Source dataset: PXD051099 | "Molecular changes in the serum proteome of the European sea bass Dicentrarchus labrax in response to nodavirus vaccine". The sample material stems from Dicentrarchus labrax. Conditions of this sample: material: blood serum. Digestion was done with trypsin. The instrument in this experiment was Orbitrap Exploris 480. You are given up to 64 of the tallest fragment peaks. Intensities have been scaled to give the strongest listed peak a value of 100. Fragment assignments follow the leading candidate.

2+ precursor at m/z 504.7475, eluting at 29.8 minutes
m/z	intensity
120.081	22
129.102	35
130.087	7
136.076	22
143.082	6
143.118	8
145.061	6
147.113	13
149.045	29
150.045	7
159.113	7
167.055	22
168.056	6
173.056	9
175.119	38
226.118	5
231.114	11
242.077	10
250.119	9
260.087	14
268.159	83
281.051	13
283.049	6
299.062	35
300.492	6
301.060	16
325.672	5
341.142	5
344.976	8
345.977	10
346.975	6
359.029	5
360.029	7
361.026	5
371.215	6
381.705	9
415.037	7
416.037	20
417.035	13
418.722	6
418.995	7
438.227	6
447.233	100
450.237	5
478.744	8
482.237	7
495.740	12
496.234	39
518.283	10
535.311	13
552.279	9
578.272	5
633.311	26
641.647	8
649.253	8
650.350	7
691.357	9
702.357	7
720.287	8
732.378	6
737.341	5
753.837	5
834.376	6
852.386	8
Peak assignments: 175.119: y1 +R, 535.311: y4 +FGR, 268.159: y4^2, 325.672: y5^2 +D, 418.722: y7^2 +SV, 447.233: y8^2 +G, 173.056: b2 +DG, 260.087: b3 +S, 834.376: b8, 371.215: y3-17, 518.283: y4-17, 633.311: y5-17, 732.378: y6-17, 438.227: y8-18^2, 242.077: b3-18, 341.142: b4-18, 145.061: a2, 495.740: parent-18^2, 496.234: parent-17^2, 120.081: immonium F
Proposed peptide: DGSVDFGRR
Conf.: 99%
Close rivals: none
Modified residues: none
Theoretical neutral mass: 1007.4785 Da
Error: +2.0 ppm
Cleavages seen: 6 of 8
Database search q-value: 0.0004
Source protein: Fibrinogen beta chain (fgb, A0A8C4DSN1)
Species: Dicentrarchus labrax
Neutral mass: 1007.480 Da
Order not fixed by the main ion series: F6-R8